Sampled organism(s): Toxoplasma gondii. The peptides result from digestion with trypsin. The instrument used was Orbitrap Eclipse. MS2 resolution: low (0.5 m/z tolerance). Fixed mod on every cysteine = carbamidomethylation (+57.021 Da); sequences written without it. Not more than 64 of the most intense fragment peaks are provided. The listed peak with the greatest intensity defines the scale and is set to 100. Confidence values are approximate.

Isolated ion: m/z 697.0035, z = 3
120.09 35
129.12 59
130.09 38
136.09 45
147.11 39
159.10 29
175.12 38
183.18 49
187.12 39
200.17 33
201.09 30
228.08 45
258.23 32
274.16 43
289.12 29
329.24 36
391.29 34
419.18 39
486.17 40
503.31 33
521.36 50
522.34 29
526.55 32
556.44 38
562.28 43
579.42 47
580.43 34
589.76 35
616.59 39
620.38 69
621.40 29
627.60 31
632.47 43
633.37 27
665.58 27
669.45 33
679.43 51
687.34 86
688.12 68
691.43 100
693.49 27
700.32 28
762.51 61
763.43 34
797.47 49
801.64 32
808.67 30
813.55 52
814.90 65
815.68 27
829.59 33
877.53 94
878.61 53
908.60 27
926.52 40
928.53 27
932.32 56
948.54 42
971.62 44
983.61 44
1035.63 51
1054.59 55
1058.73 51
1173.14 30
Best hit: EPPLCSLEGASADAAVQM[+15.9949]VK, high, 99%
Modifications: oxidation on M18 | Chemical formula: C87H145N23O32S2 | Theoretical neutral mass: 2087.9867 Da | Precursor error: +0.9 ppm | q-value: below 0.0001 | Source protein: Transmembrane protein (TGME49_226710, S8F0Z6) | Taxon: Toxoplasma gondii | Order not shown by the fragments: E1-P2, P3-L7, Q17-V19
Peaks accounted for:
147.11,y1
521.36,y4
620.38,y5
691.43,y6
762.51,y7
877.53,y8
948.54,y9
1035.63,y10
932.32,y18++
797.47,b7
926.52,b8
983.61,b9
1054.59,b10
503.31,y4-H2O
908.60,b8-H2O
621.40,y5 M+1
763.43,y7 M+1
878.61,y8 M+1